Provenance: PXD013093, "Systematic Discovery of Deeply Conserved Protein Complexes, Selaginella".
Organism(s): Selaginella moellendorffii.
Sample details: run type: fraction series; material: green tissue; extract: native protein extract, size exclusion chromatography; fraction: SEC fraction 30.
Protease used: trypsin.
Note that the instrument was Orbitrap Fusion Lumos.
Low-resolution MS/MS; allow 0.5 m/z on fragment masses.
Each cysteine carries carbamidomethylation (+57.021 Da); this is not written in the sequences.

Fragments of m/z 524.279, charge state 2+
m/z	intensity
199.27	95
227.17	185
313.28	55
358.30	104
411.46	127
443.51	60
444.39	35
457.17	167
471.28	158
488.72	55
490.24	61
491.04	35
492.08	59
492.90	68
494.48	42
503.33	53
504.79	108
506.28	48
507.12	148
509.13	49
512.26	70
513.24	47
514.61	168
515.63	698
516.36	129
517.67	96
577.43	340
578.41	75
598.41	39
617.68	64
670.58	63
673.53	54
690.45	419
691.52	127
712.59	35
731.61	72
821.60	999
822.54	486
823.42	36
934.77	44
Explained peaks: {"y5": 490.24, "y6 +S": 577.43, "y7 +L": 690.45, "y8 +M": 821.60, "y8 2+": 411.46, "b2 +IL": 227.17, "b3 +M": 358.30, "b4 +L": 471.28, "b6 +SD": 673.53, "b7-H2O": 712.59, "a2": 199.27, "a4": 443.51, "prec-H2O 2+": 515.63, "y6 iso1": 578.41, "y7 iso1": 691.52, "y8 iso1": 822.54}
Best hit: ILMLSDGNGK (prob. 0.99)
Intensity explained: 70%; Bond coverage: 5 of 9; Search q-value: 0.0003; Observed mass: 1046.543 Da; Order not shown by the fragments: G7-K10